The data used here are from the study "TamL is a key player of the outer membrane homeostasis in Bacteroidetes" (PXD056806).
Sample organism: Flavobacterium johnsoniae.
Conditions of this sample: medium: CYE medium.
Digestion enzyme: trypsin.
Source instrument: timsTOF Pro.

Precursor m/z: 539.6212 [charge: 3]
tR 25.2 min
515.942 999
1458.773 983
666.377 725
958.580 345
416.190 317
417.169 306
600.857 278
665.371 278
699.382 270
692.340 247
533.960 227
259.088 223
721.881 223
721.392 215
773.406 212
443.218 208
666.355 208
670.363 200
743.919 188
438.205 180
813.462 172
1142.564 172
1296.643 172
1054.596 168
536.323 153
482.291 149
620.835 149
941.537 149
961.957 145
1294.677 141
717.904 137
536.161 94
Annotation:
mz,ion
417.17,b4
515.94,y13 3+
536.32,y9 2+
600.86,y10 2+
665.37,y11 2+
699.38,y6-H2O
721.39,y12-NH3 2+
773.41,y13 2+
813.46,y7-NH3
941.54,y8-NH3
958.58,y8
1458.77,y12
Putative peptide: ASEEEIKLREDVAK
Conf.: very likely, 90%
Modified residues: none; Formula: C68H117N19O26; Calculated mass: 1615.8417 Da; Cleavages seen: 6 of 13; Protein: Peptidase (SAMN05444388_101921, A0A1M5HMD2); Protein positions: 136-149; Protein's organism: Flavobacterium johnsoniae; Observed mass: 1615.842 Da; Residues whose order the peaks leave open: K7-K14